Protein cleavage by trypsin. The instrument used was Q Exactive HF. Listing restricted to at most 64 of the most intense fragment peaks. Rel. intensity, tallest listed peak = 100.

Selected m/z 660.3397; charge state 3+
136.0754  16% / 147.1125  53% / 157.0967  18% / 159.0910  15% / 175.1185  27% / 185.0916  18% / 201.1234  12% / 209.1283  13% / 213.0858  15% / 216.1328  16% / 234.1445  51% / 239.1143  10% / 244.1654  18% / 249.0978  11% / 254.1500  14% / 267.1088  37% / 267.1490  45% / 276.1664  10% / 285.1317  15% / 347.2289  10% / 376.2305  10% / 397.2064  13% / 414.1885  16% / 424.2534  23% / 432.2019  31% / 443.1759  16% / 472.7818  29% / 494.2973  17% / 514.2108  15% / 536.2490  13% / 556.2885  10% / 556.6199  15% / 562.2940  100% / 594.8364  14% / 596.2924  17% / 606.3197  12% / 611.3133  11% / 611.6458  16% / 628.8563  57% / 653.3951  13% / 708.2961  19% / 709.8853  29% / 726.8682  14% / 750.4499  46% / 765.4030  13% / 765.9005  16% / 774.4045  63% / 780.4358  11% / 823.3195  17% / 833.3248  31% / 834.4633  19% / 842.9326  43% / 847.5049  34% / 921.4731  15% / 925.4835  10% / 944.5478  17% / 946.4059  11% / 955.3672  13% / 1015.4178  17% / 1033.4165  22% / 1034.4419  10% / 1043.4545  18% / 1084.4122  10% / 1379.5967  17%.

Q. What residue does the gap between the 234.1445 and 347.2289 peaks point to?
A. The gap is 113.0844, which matches leucine or isoleucine (L/I), residue mass 113.0841.

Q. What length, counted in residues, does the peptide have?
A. The peptide is 16 residues long.

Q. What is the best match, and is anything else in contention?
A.
1) FFHETETPRPKDFLSK (prob. 99%)

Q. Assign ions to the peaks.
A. 562.2940 = y14(3+), 774.4045 = y13(2+), 147.1125 = y1, 234.1445 = y2, 267.1490 = a2, 842.9326 = y14(2+), 432.2019 = b3, 709.8853 = y12(2+), 834.4633 = y7, 494.2973 = y4, 216.1328 = y2-H2O, 765.9005 = y13-NH3(2+), 414.1885 = b3-H2O, 611.6458 = y15(3+) M+1, 594.8364 = y10(2+), 765.4030 = y13-H2O(2+), 611.3133 = y15(3+), 347.2289 = y3